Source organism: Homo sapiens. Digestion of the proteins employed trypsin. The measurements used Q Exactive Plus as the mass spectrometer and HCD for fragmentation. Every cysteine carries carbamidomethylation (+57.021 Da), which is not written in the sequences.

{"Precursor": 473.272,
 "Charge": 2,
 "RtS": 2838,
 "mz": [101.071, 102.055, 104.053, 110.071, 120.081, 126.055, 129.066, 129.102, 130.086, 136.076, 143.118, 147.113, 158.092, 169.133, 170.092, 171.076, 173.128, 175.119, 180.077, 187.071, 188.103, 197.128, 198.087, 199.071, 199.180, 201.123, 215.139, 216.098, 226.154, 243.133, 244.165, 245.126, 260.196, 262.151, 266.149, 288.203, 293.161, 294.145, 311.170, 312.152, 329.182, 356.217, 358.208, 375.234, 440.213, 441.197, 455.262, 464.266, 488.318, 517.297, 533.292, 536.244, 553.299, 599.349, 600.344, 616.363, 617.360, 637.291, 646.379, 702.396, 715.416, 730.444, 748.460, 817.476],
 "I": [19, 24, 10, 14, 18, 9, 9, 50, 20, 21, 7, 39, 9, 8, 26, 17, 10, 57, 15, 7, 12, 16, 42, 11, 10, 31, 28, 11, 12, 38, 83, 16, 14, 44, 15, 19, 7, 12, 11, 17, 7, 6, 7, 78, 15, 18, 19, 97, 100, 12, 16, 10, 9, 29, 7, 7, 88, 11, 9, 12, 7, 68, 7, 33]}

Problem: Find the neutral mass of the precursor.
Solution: First m/z − 1.00728, then × 2: 944.529 Da.

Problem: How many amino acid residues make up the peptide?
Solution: 8 residues in total.

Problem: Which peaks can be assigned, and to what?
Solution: 175.119 = y1+ +R; 262.151 = y2+ +S; 375.234 = y3+ +I; 488.318 = y4+ +I; 617.360 = y5+ +E; 730.444 = y6+ +L; 817.476 = y7+ +S; 216.098 = b2+ +QS; 329.182 = b3+ +L; 158.092 = y1-NH3+; 245.126 = y2-NH3+; 358.208 = y3-NH3+; 599.349 = y5-H2O+; 198.087 = b2-H2O+; 199.071 = b2-NH3+; 311.170 = b3-H2O+; 312.152 = b3-NH3+; 440.213 = b4-H2O+; 441.197 = b4-NH3+; 553.299 = b5-H2O+; 101.071 = a1+; 188.103 = a2+; 464.266 = parent-H2O++; 173.128 = internal SL-CO; 201.123 = internal SL; 215.139 = internal LE-CO; 243.133 = internal LE; 356.217 = internal LEI; 102.055 = E immonium

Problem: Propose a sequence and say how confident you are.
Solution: QSLEIISR
ID confidence: 0.99

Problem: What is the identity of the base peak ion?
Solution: m/z 488.318 represents y4+, namely the last 4 residues (IISR), charge 1+.